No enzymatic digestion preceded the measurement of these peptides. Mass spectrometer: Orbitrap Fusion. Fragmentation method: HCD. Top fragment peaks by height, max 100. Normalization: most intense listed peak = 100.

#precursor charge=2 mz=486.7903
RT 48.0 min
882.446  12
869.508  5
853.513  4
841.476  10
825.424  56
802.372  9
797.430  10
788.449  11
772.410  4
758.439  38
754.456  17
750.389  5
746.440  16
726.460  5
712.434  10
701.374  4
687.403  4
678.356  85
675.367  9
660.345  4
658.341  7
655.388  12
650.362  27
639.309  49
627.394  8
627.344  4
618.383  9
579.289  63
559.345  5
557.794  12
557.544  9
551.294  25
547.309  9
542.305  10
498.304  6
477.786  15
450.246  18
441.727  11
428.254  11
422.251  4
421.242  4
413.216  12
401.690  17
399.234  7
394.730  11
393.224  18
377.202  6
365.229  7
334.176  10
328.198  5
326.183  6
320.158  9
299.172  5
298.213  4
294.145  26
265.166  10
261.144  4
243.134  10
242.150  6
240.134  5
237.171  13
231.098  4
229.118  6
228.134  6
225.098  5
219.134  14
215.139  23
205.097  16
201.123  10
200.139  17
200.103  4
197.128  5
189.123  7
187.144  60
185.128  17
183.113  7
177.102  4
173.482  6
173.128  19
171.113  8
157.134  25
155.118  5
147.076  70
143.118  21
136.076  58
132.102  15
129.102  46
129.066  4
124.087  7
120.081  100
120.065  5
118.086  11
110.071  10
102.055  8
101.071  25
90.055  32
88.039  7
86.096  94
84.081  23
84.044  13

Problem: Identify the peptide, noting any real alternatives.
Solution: TLAQKAVEL (highly likely)

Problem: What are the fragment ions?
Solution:
* 132.102 = y1 +L
* 261.144 = y2 +E
* 559.345 = y5 +KAV
* 687.403 = y6 +Q
* 758.439 = y7 +A
* 215.139 = b2 +TL
* 712.434 = b7
* 841.476 = b8 +E
* 421.242 = b8²⁺
* 243.134 = y2-H2O
* 853.513 = y8-H2O
* 197.128 = b2-H2O
* 187.144 = a2
* 477.786 = prec-H2O²⁺
* 84.044 = imm. E-H2O
* 84.081 = imm. K-NH3
* 86.096 = imm. L/I
* 101.071 = imm. Q
* 102.055 = imm. E

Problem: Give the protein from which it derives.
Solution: Mitotic deacetylase-associated SANT domain protein (MIDEAS, Q6PJG2), residues 468 to 476.